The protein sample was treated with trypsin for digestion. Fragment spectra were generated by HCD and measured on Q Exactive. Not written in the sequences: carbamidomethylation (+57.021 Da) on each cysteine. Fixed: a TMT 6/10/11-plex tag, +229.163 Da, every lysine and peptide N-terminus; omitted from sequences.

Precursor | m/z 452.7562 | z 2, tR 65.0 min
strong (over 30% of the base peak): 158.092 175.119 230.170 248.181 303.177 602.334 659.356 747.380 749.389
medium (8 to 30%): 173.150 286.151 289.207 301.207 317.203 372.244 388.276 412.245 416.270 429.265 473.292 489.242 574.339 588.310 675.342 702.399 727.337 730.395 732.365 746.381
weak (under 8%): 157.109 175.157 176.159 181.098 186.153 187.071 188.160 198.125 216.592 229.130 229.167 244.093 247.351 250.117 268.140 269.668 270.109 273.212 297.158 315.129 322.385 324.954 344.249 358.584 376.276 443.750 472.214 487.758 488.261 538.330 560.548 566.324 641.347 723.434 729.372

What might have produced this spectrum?
SVGEGAR
Certainty: 99%
Alternative assignments: nothing close

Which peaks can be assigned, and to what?
y1-H2O: 157.109
y1-NH3: 158.092
y1: 175.119
internal-GE: 187.071
y2-NH3: 229.130
tag ion: 230.170
internal-GEG: 244.093
y3-NH3: 286.151
a1: 289.207
y3: 303.177
internal-GEGA: 315.129
b1: 317.203
a2: 388.276
b2: 416.270
parent-H2O^2: 443.750
y5-NH3: 472.214
b3: 473.292
y5: 489.242
a4: 574.339
y6: 588.310
b4: 602.334
b5-H2O: 641.347
b5: 659.356
a6: 702.399
b6: 730.395

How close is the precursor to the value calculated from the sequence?
Using the theoretical m/z of 452.7561, one obtains an error of +0.2 ppm.

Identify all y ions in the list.
y1, y3, y5 and y6.